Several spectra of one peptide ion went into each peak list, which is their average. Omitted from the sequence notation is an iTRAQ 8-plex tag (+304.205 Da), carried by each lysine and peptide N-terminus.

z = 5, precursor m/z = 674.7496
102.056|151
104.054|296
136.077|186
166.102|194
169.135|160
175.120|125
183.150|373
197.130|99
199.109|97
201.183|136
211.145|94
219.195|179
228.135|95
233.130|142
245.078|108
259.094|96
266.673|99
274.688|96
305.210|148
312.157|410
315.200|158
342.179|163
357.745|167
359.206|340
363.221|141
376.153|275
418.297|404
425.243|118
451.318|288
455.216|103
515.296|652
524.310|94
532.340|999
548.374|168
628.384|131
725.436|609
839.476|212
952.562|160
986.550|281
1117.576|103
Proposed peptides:
1) INPIEDMPYDEN[Deamidated]GTPVDIVLNPLGVPSR	90%
Elemental formula: C142[13C]7H237N36[15N]O49S
Theoretical neutral mass: 3368.7117 Da
Explained intensity: 79%
Organism: Escherichia coli
Stretches of unproven order: P3-D6, M7-V19, G24-V25, P26-S27
Peak assignments:
102.056,imm(E)
104.054,imm(M)
136.077,imm(Y)
169.135,PV-CO internal
175.120,y1
183.150,PI-CO internal
197.130,PV internal
199.109,TP internal
211.145,PI internal
228.135,LN internal
245.078,ED internal
305.210,cleaved tag
312.157,PVD internal
342.179,y3-NH3
359.206,y3
363.221,y7^2
376.153,PYD internal
418.297,b1
425.243,PVDI internal
455.216,PIED internal
515.296,y5
524.310,PVDIV internal
532.340,b2
628.384,y6
725.436,y7
839.476,y8
952.562,y9
986.550,b6

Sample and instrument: The sample is from Escherichia coli. For these spectra the fragmentation method was HCD.